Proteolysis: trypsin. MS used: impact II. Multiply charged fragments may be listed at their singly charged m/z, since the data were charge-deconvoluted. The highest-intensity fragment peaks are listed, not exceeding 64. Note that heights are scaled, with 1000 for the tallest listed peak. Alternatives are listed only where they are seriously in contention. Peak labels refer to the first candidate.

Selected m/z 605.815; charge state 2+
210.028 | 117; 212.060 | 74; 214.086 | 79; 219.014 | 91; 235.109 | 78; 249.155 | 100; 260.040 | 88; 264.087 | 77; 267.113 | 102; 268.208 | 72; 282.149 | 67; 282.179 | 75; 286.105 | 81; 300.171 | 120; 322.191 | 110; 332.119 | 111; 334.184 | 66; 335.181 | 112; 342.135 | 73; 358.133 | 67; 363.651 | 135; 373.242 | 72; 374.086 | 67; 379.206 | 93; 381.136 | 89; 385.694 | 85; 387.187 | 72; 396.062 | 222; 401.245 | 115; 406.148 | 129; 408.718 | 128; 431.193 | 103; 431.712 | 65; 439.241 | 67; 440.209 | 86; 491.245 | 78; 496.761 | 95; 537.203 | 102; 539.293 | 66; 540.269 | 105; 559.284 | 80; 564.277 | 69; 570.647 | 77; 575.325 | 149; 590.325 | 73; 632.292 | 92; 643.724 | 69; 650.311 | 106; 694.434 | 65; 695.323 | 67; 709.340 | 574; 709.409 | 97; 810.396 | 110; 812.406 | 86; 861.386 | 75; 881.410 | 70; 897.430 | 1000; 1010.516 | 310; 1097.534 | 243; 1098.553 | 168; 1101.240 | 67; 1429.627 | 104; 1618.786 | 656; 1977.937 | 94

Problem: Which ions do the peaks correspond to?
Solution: 322.191 [y2] | 379.206 [y3] | 709.340 [y6] | 810.396 [y7] | 897.430 [y8] | 1010.516 [y9] | 1097.534 [y10] | 401.245 [b4] | 440.209 [y8-H2O^2+] | 496.761 [y9-H2O^2+] | 540.269 [y10-H2O^2+]

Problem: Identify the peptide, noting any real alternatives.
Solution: ISLSTGC(cam)LGFR (prob. 0.99)

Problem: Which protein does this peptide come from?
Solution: Small ribosomal subunit protein uS11m (MRPS18, P42847), residues 124 to 134.

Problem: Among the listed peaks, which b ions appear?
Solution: b4.

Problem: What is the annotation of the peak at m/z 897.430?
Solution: m/z 897.430 is identified as y8, representing the last 8 residues (STGCLGFR), charge 1+.